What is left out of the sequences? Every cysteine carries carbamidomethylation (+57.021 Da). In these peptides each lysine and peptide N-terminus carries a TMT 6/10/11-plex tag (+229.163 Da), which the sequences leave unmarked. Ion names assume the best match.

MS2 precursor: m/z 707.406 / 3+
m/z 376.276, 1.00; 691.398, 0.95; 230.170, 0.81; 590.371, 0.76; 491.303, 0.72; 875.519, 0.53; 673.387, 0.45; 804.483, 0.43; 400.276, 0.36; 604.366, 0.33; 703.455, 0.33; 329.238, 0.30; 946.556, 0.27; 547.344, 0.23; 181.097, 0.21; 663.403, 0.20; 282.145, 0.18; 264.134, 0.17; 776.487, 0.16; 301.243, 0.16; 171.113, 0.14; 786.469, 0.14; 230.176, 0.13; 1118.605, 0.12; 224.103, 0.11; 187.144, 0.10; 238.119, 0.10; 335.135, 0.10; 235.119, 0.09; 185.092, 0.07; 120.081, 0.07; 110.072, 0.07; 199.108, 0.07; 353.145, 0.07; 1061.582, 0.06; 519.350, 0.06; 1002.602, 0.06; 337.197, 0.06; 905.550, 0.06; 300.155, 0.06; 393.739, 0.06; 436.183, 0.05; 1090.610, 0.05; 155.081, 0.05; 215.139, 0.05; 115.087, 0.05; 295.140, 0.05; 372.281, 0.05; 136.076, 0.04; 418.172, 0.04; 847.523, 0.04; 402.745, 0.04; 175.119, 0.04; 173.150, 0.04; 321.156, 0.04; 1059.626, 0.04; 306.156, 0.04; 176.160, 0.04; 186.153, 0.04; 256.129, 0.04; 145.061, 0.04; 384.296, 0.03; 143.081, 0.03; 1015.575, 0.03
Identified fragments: 376.276 (y1), 491.303 (y2), 590.371 (y3), 703.455 (y4), 905.550 (y6), 1002.602 (y7), 1059.626 (y8), 329.238 (b1), 400.276 (b2), 547.344 (b3), 604.366 (b4), 691.398 (b5), 804.483 (b6), 875.519 (b7), 946.556 (b8), 1061.582 (b9), 1118.605 (b10), 673.387 (b5-H2O), 786.469 (b6-H2O), 301.243 (a1), 372.281 (a2), 519.350 (a3), 663.403 (a5), 776.487 (a6), 847.523 (a7), 1090.610 (a10), 115.087 (internal AA-CO), 143.081 (internal AA), 145.061 (internal GS), 155.081 (internal GP), 171.113 (internal PT-CO), 181.097 (internal PT-H2O), 187.144 (internal TL-CO), 199.108 (internal PT), 215.139 (internal TL), 238.119 (internal GPT-H2O), 256.129 (internal GPT), 282.145 (internal PTT-H2O), 300.155 (internal PTT), 120.081 (immonium F), 230.170 (intact tag)
Best hit: VAFGSLAAN(deam)GPTTLVDK
Estimated probability: 99%
Not ruled out: -
PTMs: deamidation on N9; Molecular formula: C90[13C]8H160N20[15N]2O29; Bonds covered: 15 of 16; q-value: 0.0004; From protein: Nuclear pore complex protein Nup50 (NUP50, Q9UKX7); Precursor neutral mass: 2119.196 Da; Stretches of unproven order: none

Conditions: The sample was obtained from Homo sapiens. The sample: run type: fraction series; material: cells; fraction: 7. The protease here was trypsin. The peptide ions were fragmented by HCD; the mass spectrometer was Q Exactive HF.